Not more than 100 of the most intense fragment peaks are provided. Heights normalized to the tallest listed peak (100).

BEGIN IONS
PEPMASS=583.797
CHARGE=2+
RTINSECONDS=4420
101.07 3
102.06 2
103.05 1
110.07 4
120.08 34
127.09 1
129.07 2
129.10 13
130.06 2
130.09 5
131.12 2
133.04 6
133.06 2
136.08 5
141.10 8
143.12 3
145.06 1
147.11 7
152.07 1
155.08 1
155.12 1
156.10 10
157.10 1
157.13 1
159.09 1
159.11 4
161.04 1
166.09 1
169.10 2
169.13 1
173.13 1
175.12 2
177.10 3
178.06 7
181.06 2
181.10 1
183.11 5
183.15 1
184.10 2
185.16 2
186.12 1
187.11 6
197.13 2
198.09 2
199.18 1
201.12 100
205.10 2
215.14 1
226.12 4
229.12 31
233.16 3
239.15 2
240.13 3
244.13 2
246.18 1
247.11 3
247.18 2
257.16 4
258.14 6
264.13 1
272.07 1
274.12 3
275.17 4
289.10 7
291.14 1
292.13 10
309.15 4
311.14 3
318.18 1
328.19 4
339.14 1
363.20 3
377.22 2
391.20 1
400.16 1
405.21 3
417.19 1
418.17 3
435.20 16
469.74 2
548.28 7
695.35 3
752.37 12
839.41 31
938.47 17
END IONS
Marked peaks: 147.11 y1+ +K, 275.17 y2+ +Q, 435.20 y3+ +C(cam), 548.28 y4+ +I, 695.35 y5+ +F, 752.37 y6+ +G, 839.41 y7+ +S, 938.47 y8+ +V, 469.74 y8++, 229.12 b2+ +DI, 328.19 b3+ +V, 129.10 y1-H2O+, 130.09 y1-NH3+, 257.16 y2-H2O+, 258.14 y2-NH3+, 417.19 y3-H2O+, 418.17 y3-NH3+, 201.12 a2+, 145.06 int. SG, 159.11 int. VS-CO, 169.10 int. VS-H2O, 177.10 int. GF-CO, 187.11 int. VS, 205.10 int. GF, 226.12 int. VSG-H2O, 244.13 int. VSG, 274.12 int. IC(cam), 289.10 int. C(cam)Q, 292.13 int. SGF, 318.18 int. GFI, 391.20 int. VSGF, 405.21 int. SGFI, 101.07 imm Q, 120.08 imm F, 133.04 imm C(cam)
Assignment: DIVSGFIC(cam)QK, probability 99%
Mods: carbamidomethylation on C8; Formula: C51H83N13O16S; Theoretical neutral mass: 1165.5801 Da; Explained intensity: 76%; Cleavages seen: 8 of 9; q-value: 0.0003; Precursor neutral mass: 1165.579 Da; Residues the ladder does not order: D1-I2

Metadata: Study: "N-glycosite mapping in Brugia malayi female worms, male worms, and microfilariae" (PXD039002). Source organism: Brugia malayi. Protease used: trypsin. Fragmentation was carried out by HCD, with Q Exactive as the instrument.